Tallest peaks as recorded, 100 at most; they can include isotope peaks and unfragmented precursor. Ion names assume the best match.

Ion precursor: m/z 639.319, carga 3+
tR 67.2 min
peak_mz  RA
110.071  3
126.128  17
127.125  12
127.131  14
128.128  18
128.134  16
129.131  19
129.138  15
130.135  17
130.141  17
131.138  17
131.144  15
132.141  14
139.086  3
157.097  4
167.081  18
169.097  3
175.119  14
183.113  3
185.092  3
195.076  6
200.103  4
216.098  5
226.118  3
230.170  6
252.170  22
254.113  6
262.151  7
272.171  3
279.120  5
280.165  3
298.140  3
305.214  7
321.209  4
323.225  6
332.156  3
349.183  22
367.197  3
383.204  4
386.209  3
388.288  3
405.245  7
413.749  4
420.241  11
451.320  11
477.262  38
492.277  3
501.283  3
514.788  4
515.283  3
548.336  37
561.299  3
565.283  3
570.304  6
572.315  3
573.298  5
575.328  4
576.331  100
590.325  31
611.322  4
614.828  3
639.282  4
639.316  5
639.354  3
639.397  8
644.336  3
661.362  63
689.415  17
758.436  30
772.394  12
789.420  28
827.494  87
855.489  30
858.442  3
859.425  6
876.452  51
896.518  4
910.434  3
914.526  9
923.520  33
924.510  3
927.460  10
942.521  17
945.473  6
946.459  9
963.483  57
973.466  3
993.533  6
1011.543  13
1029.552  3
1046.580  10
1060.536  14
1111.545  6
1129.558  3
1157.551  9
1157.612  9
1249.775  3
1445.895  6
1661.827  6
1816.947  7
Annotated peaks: y1 +R = 175.119, y2 +S = 262.151, y3 +S = 349.183, y5 +QL = 590.325, y6 +A = 661.362, y7 +Q = 789.420, y8 +S = 876.452, y9 +S = 963.483, y10 +P = 1060.536, b1 +[+304.2071]-D = 420.241, b2 +G = 477.262, b3 +V = 576.331, b4 +L = 689.415, y3-NH3 = 332.156, y5-H2O = 572.315, y5-NH3 = 573.298, y6-NH3 = 644.336, y7-NH3 = 772.394, y7-H2O 2+ = 386.209, y8-H2O = 858.442, y8-NH3 = 859.425, y9-H2O = 945.473, y9-NH3 = 946.459, y11-H3PO4 = 1129.558, y11-H3PO4 2+ = 565.283, b5-H3PO4 = 758.436, b6-H3PO4 = 855.489, b7-H3PO4 = 942.521, b8-H3PO4 = 1029.552, b9-H3PO4 = 1157.612, a3 = 548.336, parent 3+ = 639.316, internal GV = 157.097, internal PS-H2O = 167.081, internal PS = 185.092, internal QA = 200.103, internal SQ = 216.098, cleaved tag = 305.214, reporter = 126.128, reporter = 127.125, reporter = 127.131, reporter = 128.128, reporter = 128.134, reporter = 129.131, reporter = 129.138, reporter = 130.135, reporter = 130.141, reporter = 131.138, reporter = 131.144, reporter = 132.141
Plausible peptides: {"[+304.2071]-DGVLS[+79.9663]PSSQAQLSSR": "high"}
Mods: a TMTpro tag on the N-terminus and phosphorylation on S5
Monoisotopic mass: 1914.9373 Da
Matched intensity: 70%
Protein: Ubiquitin-conjugating enzyme E2 variant 3 (Uevld, Q3U1V6)
Observed mass: 1914.935 Da
Residues whose order the peaks leave open: Q11-L12

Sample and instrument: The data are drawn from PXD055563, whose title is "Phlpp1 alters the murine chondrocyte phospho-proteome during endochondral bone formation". The specimen is from Mus musculus. Recorded for this sample: material: chondrocytes; extract: phosphopeptide enriched (Fe-NTA); fraction: 12. The protease here was trypsin. Note that the instrument was Orbitrap Fusion Lumos.